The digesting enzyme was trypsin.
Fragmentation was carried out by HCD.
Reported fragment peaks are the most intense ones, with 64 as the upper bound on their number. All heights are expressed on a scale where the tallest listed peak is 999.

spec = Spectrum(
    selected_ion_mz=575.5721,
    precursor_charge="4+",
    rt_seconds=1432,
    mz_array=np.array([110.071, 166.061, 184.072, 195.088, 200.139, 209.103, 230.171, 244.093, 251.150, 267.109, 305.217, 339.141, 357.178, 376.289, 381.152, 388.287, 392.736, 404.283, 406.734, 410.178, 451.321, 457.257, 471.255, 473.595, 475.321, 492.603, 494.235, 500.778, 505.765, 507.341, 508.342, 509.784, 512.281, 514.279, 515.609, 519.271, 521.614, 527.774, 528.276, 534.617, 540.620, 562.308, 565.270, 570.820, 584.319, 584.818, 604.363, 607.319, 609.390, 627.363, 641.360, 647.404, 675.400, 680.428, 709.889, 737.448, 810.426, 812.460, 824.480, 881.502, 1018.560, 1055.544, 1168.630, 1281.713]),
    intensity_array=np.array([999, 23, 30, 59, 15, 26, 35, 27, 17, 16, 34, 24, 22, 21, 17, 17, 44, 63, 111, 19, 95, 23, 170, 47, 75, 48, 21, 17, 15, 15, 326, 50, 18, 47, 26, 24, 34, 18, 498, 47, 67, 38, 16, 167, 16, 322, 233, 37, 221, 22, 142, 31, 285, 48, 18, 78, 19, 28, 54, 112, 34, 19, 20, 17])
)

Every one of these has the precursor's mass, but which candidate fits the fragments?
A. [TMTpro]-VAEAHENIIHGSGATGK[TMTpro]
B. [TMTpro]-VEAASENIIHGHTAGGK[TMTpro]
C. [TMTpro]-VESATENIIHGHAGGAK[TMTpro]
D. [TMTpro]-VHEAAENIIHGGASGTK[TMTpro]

Option A. Matching the b and y ions to the spectrum gives 28 for A, 7 for B, 2 for C and 19 for D.

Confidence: 99%
Peaks accounted for:
imm. H: 110.071
internal HG: 195.088
internal AH: 209.103
internal EN: 244.093
internal IH: 251.150
internal HE: 267.109
cleaved tag: 305.217
internal HGSG: 339.141
internal ENI: 357.178
a1+: 376.289
internal HEN: 381.152
b1+: 404.283
b5++: 406.734
y1+: 451.321
b6++: 471.255
b10+++: 473.595
b2+: 475.321
b11+++: 492.603
internal HENI: 494.235
y8-H2O++: 500.778
y2+: 508.342
y8++: 509.784
b7-H2O++: 519.271
b12+++: 521.614
b7++: 528.276
b13+++: 540.620
b8++: 584.818
b3+: 604.363
y3+: 609.390
b9++: 641.360
a4+: 647.404
b4+: 675.400
y4+: 680.428
b10++: 709.889
y5+: 737.448
b13++: 810.426
b5+: 812.460
y6+: 824.480
y7+: 881.502
y8+: 1018.560
b7+: 1055.544
b8+: 1168.630
b9+: 1281.713